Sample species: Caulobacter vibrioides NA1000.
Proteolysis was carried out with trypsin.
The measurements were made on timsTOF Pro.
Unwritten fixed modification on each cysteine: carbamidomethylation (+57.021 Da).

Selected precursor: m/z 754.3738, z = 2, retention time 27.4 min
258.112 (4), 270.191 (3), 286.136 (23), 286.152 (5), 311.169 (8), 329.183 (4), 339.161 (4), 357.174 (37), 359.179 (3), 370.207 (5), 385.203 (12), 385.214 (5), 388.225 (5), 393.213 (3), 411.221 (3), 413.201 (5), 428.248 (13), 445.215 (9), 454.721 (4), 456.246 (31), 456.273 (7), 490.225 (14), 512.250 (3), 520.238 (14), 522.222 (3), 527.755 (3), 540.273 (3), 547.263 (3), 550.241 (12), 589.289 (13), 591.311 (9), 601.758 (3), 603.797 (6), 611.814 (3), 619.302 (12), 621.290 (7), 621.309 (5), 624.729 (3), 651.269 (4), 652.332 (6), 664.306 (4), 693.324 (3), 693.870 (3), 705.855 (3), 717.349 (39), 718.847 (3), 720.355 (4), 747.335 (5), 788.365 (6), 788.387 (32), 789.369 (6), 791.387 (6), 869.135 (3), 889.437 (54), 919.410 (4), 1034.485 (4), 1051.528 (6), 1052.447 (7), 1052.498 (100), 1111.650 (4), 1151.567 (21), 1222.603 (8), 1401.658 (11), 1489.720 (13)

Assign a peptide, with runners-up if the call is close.
ADVAVYTAQVAQ[+0.9840]DR
Probability: 0.95

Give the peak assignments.
1052.50 y(9) | 889.44 y(8) | 717.35 y(6) | 357.17 b(4) | 788.39 y(7) | 456.25 b(5) | 286.14 b(3) | 1151.57 y(10) | 490.23 y(4) | 589.29 y(5) | 428.25 a(5) | 619.30 b(6) | 591.31 a(6) | 445.22 y(8)(2+) | 1222.60 y(11) | 791.39 b(8) | 652.33 y(12)-H2O(2+) | 370.21 internal-AQVA | 1034.49 y(9)-H2O | 339.16 b(4)-H2O | 720.36 b(7) | 329.18 a(4) | 611.81 y(11)(2+) | 718.85 y(13)(2+)